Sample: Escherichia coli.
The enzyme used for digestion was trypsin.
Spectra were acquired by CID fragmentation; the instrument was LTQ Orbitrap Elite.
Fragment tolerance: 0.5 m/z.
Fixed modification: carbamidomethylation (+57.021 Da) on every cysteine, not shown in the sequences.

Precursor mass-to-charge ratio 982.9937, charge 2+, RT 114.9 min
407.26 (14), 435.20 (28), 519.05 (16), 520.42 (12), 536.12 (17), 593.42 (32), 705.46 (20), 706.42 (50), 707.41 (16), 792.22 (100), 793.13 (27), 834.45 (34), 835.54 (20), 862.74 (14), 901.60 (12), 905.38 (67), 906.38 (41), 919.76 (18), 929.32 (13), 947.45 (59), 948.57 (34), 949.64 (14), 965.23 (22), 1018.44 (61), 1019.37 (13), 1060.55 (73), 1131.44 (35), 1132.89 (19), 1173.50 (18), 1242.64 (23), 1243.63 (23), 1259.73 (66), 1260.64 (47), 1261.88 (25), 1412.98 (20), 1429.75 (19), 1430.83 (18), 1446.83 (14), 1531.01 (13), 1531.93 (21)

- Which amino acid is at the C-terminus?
  That is arginine (R).

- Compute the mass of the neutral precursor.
  Taking the proton mass 1.00728 off the m/z and then multiplying by 2 gives 1963.973 Da.

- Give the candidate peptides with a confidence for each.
  - (pyro)-QGEHTGIQLILSGEESQR (99%)

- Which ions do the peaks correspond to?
    407.26 a4
  435.20 b4
  519.05 y4 or b5-NH3
  536.12 b5
  593.42 b6
  705.46 y6
  706.42 b7
  707.41 b7 iso1
  792.22 y7
  793.13 y7 iso1
  834.45 b8
  835.54 b8 iso1
  905.38 y8
  906.38 y8 iso1
  929.32 b9-H2O
  947.45 b9
  948.57 b9 iso1
  1018.44 y9
  1019.37 y9 iso1
  1060.55 b10
  1131.44 y10
  1173.50 b11
  1242.64 b12-H2O or y11-NH3
  1259.73 y11
  1429.75 y13
  1430.83 y13 iso1
  1446.83 b14
  1531.01 y14

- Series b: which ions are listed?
  b4, b5, b6, b7, b8, b9, b10, b11 and b14.